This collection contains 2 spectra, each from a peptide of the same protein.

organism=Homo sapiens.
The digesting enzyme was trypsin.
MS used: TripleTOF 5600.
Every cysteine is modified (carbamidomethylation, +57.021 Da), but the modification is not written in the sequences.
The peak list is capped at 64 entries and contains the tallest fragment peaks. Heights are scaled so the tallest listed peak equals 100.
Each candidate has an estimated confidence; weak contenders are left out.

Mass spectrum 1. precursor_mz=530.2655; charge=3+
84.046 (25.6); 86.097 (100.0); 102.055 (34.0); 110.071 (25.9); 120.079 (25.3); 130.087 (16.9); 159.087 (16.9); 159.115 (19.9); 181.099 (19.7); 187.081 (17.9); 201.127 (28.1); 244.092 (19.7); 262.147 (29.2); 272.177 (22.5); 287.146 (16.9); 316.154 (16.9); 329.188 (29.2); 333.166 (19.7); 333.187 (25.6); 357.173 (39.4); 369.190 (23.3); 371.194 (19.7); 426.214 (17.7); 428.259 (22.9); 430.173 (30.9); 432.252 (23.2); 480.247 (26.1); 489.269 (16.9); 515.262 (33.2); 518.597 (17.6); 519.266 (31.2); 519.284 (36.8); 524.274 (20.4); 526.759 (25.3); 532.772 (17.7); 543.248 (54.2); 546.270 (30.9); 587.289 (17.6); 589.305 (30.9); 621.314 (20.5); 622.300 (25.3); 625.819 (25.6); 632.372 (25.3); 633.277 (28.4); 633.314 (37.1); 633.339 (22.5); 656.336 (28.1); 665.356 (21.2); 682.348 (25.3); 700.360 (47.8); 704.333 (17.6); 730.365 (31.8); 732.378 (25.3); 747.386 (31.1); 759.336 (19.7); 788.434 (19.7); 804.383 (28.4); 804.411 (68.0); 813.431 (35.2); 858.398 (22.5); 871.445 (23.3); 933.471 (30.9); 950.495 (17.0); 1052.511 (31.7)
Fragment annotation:
mz,ion
84.046,E-H2O immonium
86.097,L/I immonium
102.055,E immonium
130.087,y1-NH3
201.127,a2
244.092,int DGA
316.154,y3-NH3
357.173,b4
430.173,int DGAW
432.252,y4
515.262,y10-NH3²⁺
519.284,y5
543.248,b5
632.372,y6
656.336,b6
730.365,y7-NH3
747.386,y7
804.411,y8
1052.511,b10-H2O
Best match: LDGAWLEGDLSVADK
Match confidence: 0.99
Runners-up: nothing close

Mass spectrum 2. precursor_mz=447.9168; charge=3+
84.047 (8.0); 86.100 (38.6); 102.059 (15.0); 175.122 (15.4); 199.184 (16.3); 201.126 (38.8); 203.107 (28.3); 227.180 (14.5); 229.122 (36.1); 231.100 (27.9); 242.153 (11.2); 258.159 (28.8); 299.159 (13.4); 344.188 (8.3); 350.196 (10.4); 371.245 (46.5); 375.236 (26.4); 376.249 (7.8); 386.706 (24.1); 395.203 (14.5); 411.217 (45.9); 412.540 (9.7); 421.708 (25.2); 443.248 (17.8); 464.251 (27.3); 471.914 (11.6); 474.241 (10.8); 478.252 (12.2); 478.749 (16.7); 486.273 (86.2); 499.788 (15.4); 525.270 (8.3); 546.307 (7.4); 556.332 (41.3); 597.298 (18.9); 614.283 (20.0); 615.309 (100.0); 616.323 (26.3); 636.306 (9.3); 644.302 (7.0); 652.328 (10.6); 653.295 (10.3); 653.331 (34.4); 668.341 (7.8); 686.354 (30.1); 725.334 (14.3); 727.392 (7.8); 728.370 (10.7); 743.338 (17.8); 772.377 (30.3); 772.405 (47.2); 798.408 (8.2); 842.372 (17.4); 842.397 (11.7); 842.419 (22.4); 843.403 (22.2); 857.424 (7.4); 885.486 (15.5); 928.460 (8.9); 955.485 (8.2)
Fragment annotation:
mz,ion
86.100,L/I immonium
203.107,a2
231.100,b2
344.188,b3
386.706,y6²⁺
443.248,y7²⁺
499.788,y8²⁺
546.307,y4
556.332,y9²⁺
772.405,y6
885.486,y7
Best match: TELILPEQDRK
Match confidence: 0.99
Runners-up: nothing close

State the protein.
Protein AHNAK2 (AHNAK2, Q8IVF2).